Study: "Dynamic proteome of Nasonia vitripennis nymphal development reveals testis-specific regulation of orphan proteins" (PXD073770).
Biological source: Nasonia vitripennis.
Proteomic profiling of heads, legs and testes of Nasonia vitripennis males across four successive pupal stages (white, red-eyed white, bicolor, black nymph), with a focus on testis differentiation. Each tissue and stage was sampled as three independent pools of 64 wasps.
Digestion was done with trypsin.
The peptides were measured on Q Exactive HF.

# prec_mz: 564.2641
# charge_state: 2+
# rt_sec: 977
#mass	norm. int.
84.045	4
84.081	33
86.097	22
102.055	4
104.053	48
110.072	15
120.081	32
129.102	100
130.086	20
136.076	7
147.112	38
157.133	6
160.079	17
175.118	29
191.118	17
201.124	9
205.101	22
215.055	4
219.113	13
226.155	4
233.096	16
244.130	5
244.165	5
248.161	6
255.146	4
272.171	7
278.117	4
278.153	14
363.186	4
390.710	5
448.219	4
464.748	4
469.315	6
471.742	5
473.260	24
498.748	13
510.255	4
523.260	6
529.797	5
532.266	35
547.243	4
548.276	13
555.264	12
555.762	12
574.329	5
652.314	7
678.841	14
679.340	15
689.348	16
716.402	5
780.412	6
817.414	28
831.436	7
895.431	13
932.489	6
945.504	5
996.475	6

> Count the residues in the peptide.
It contains 9 residues.

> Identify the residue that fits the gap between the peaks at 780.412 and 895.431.
Taking the difference yields 115.019, in agreement with aspartate (D), residue mass 115.027.

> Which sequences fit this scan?
MTDKNM(+15.99)LMK
Reliability: 95%

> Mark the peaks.
- 84.081: immonium K-NH3
- 86.097: immonium L/I
- 104.053: immonium M
- 129.102: y1-H2O
- 130.086: y1-NH3
- 147.112: y1
- 205.101: a2
- 233.096: b2
- 278.153: y2
- 390.710: y6^2+
- 448.219: y7^2+
- 498.748: y8^2+
- 532.266: precursor-CH4SO^2+
- 555.264: precursor-H2O^2+
- 555.762: precursor-NH3^2+
- 652.314: y5
- 780.412: y6
- 831.436: y7-CH4SO
- 895.431: y7
- 932.489: y8-CH4SO
- 996.475: y8

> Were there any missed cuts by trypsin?
The count is 1, after K4.

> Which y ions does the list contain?
y1, y2, y5, y6, y7 and y8.

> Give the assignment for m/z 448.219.
The identity of the m/z 448.219 peak is y7^2+: the last 7 residues (DKNMLMK), charge 2+.